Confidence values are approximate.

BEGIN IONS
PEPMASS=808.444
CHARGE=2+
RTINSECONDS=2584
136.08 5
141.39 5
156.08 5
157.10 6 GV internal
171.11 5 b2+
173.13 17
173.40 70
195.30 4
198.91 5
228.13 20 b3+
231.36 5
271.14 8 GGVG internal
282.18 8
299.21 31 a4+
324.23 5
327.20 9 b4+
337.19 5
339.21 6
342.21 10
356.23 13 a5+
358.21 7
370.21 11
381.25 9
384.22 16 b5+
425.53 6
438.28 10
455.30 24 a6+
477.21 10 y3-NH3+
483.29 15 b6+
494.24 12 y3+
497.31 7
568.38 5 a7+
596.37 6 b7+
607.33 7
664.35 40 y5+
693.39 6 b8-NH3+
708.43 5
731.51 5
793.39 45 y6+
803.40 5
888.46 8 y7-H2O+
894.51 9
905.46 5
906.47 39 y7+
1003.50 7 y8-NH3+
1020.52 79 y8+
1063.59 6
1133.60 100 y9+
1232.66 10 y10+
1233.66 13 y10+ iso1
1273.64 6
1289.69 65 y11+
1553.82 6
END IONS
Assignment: LGGVGVLNLEGLW[+31.9898]TR
How sure: 85%
Modified residues: dioxidation on W13; Calculated monoisotopic mass: 1614.8730 Da; Share of listed intensity explained: 70%; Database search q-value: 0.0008; Organism: Ferrimicrobium acidiphilum; Observed mass: 1614.873 Da

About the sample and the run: Species sampled: Ferrimicrobium acidiphilum DSM 19497. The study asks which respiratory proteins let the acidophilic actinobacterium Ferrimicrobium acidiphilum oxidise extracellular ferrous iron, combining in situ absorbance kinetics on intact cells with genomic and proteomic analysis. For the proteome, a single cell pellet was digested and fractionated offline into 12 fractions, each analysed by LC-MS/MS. Proteolytic enzyme: trypsin. Fragmentation by HCD; spectra measured on Orbitrap Fusion.